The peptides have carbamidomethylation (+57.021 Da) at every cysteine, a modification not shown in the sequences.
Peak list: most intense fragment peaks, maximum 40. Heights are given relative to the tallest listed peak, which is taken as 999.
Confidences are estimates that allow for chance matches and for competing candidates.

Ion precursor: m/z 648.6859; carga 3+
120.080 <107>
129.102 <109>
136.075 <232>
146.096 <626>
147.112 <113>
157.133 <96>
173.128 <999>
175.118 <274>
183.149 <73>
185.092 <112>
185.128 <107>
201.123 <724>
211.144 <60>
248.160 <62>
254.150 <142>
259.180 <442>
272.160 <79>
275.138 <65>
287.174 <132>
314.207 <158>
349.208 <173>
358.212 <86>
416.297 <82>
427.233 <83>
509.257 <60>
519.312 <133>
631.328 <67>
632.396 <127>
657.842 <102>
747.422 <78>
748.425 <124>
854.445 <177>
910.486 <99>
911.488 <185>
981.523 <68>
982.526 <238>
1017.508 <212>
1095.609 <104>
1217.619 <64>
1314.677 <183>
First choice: GVQVETISPGDGRTFPKR 60%
Precursor neutral mass: 1943.036 Da
Assigned peaks: {"imm. F": 120.080, "a2": 129.102, "y1": 175.118, "b9": 911.488, "y11": 1217.619}
Likely also present: SLLAYDLGLTTK [z=2] - y1 147.112, b2 201.123, y2 248.160, b3 314.207, y3 349.208, y5 519.312, y6 632.396, y7 747.422, y8 910.486, y9 981.523

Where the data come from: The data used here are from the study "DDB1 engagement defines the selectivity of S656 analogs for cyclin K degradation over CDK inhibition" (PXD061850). Source species: Homo sapiens. Experimental condition: strain: OCI-AML5; material: cells. The proteins underwent trypsin digestion. Acquisition details: instrument Q Exactive HF, fragmentation HCD.